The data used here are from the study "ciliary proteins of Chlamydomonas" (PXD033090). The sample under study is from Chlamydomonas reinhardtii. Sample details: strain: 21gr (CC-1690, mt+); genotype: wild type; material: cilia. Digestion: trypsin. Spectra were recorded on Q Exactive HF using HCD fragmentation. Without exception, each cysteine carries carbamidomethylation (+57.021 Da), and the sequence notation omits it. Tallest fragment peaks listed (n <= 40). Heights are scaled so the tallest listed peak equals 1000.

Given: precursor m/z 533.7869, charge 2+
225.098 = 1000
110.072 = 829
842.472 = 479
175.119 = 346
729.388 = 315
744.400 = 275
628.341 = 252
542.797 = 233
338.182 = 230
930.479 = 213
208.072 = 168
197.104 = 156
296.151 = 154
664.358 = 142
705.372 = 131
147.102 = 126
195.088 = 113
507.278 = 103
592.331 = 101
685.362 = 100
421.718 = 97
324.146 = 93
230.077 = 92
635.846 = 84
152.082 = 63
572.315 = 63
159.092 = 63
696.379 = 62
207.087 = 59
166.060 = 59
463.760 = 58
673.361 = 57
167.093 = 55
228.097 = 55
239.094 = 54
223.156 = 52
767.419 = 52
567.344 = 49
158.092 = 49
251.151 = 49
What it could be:
* SHITPNLER - confident
Mods: none
Formula: C45H75N15O15
Calculated monoisotopic mass: 1065.5567 Da
Precursor mass error: +2.4 ppm
Intensity explained: 57%
Bonds covered: 4 of 8
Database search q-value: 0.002
Species: Chlamydomonas reinhardtii
Residues whose order the peaks leave open: S1-H2, P5-E8
Fragment ions:
225.098 = 1000 = b2
110.072 = 829 = imm(H)
842.472 = 479 = y7
175.119 = 346 = y1
729.388 = 315 = y6
744.400 = 275 = ?
628.341 = 252 = y5
542.797 = 233 = ?
338.182 = 230 = b3
930.479 = 213 = ?
208.072 = 168 = ?
197.104 = 156 = a2
296.151 = 154 = ?
664.358 = 142 = ?
705.372 = 131 = ?
147.102 = 126 = ?
195.088 = 113 = ?
507.278 = 103 = ?
592.331 = 101 = ?
685.362 = 100 = ?
421.718 = 97 = ?
324.146 = 93 = ?
230.077 = 92 = ?
635.846 = 84 = ?
152.082 = 63 = ?
572.315 = 63 = ?
159.092 = 63 = ?
696.379 = 62 = ?
207.087 = 59 = b2-H2O
166.060 = 59 = ?
463.760 = 58 = ?
673.361 = 57 = ?
167.093 = 55 = ?
228.097 = 55 = ?
239.094 = 54 = ?
223.156 = 52 = internal HI-CO
767.419 = 52 = ?
567.344 = 49 = ?
158.092 = 49 = y1-NH3
251.151 = 49 = internal HI